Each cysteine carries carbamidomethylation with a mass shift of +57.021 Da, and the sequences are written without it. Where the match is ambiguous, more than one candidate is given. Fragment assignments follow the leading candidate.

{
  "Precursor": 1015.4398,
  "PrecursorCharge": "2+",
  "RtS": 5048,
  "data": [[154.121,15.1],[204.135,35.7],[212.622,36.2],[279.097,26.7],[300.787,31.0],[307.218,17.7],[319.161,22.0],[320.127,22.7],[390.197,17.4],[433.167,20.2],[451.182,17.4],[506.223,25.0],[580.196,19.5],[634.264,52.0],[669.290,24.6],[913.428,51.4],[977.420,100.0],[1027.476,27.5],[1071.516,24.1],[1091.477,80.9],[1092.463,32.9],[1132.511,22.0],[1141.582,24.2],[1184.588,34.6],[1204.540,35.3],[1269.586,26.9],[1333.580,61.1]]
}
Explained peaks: 204.135 (y(2)), 319.161 (y(3)), 390.197 (y(4)), 634.264 (y(6)), 977.420 (y(9)), 1091.477 (y(10)), 1204.540 (y(11)), 1333.580 (y(12)), 279.097 (b(2)), 451.182 (b(4)), 913.428 (y(9)-CH4SO), 1269.586 (y(12)-CH4SO), 433.167 (b(4)-H2O), 580.196 (b(5)-H2O), 1132.511 (b(10)-H2O), 320.127 (internal-ATM(+15.99))
Plausible peptides:
1) YDATM(+15.99)VEINPM(+15.99)VEDADGK - confident, 99%
Modifications: oxidation on M5 and oxidation on M11 | Intensity explained: 68% | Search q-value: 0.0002

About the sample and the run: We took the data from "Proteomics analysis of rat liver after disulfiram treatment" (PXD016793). The sample under study is from Rattus norvegicus. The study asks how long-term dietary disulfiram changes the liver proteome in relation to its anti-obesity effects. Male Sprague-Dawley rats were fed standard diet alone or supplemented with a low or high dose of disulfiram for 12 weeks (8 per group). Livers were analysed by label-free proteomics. Sample details: strain: Sprague-Dawley; material: liver; treatment: none (standard diet alone); dose: 0 mg/kg body weight; medium: standard diet; time: 12 weeks. The proteins had been digested by trypsin. Mass spectrometer: Q Exactive. Fragmentation method: HCD.